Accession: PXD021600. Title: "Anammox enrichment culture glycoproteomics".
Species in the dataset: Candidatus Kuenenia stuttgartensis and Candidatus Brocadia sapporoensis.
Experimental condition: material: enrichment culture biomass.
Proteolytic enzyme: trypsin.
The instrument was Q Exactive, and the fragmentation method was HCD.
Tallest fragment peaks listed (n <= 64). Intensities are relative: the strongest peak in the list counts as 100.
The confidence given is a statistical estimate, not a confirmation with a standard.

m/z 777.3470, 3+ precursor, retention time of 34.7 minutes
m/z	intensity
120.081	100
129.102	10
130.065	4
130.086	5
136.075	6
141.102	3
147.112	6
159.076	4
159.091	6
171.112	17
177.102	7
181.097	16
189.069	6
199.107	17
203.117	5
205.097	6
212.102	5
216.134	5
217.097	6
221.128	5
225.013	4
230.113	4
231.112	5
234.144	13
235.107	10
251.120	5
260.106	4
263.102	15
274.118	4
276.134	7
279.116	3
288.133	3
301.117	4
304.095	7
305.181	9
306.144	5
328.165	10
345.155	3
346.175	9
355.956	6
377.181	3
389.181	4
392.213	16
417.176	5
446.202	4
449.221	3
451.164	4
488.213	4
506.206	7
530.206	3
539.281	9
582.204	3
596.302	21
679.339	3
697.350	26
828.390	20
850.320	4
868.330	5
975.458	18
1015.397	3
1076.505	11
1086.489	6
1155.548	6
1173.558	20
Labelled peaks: y_1+ = 147.112; y_2+ = 234.144; y_3+ = 305.181; y_4+ = 392.213; y_5+ = 539.281; y_6+ = 596.302; y_7+ = 697.350; y_8+ = 828.390; y_9+ = 975.458; y_10+ = 1076.505; y_11+ = 1173.558; b_2+ = 263.102; b_4+ = 451.164; b_5+ = 582.204; b_8+ = 868.330; b_9+ = 1015.397; y_1-H2O+ = 129.102; y_1-NH3+ = 130.086; y_2-H2O+ = 216.134; y_7-H2O+ = 679.339; y_11-H2O+ = 1155.548; b_8-H2O+ = 850.320; a_2+ = 235.107; internal TG = 159.076; internal PT-CO = 171.112; internal GF-CO = 177.102; internal PT-H2O = 181.097; internal MG = 189.069; internal PT = 199.107; internal GF = 205.097; internal QT-H2O = 212.102; internal QT = 230.113; internal FM-CO = 251.120; internal MQ = 260.106; internal GFA = 276.134; internal FM = 279.116; internal TGF-H2O = 288.133; internal DMG = 304.095; internal TGF = 306.144; internal PTF-H2O = 328.165; internal PTF = 346.175; internal TGFA = 377.181; F immonium = 120.081
Peptide: FDMGMQTGFAAPTFMTGFSASK
Reliability: 99%
Could also be: none in contention
Molecular formula: C104H152N24O31S3
Calculated monoisotopic mass: 2329.0217 Da
Error: -1.1 ppm
From protein: Exported protein (KsCSTR_12640, Q1Q0F7)
Neutral mass: 2329.019 Da